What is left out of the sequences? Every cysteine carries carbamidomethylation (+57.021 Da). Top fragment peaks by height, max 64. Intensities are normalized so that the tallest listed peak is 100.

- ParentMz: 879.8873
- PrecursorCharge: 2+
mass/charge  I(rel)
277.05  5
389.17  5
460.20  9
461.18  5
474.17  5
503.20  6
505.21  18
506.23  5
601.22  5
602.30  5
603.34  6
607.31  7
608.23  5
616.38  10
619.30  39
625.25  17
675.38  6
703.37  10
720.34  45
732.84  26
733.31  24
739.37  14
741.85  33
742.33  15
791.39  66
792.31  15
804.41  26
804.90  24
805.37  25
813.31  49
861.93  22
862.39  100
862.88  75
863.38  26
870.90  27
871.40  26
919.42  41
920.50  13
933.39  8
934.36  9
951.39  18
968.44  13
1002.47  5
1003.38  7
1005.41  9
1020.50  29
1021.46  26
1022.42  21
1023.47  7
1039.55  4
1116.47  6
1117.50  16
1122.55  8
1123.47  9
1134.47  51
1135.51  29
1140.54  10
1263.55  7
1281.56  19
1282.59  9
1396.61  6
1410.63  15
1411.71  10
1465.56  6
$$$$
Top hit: FESNFNTQATNRNTD [0.99]
Chemical formula: C72H107N23O29
Error: -0.3 ppm
Measured neutral mass: 1757.760 Da
Order taken from the database: F1-E2, S3-N4, N13-T14
Fragment annotation:
505.21: y4
619.30: y5
720.34: y6
791.39: y7
919.42: y8
1020.50: y9
1134.47: y10
1281.56: y11
741.85: y13++
277.05: b2
625.25: b5
739.37: b6
968.44: b8
1039.55: b9
1140.54: b10
1410.63: b12
813.31: b14++
601.22: y5-H2O
703.37: y6-NH3
1002.47: y9-H2O
1003.38: y9-NH3
1116.47: y10-H2O
1117.50: y10-NH3
1263.55: y11-H2O
1465.56: y13-NH3
732.84: y13-H2O++
460.20: b4-H2O
607.31: b5-H2O
951.39: b8-NH3
1122.55: b10-H2O
1123.47: b10-NH3
870.90: parent-H2O++
506.23: y4 iso1
792.31: y7 iso1
920.50: y8 iso1
1135.51: y10 iso1
1282.59: y11 iso1
1411.71: b12 iso1

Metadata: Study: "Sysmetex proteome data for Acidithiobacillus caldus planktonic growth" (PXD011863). The biological source of the sample is Acidithiobacillus caldus. Recorded for this sample: material: planktonic cells. Proteins were subjected to digestion with trypsin. Analysis was carried out on LTQ Orbitrap Elite. Fragment m/z values are accurate only to about 0.5.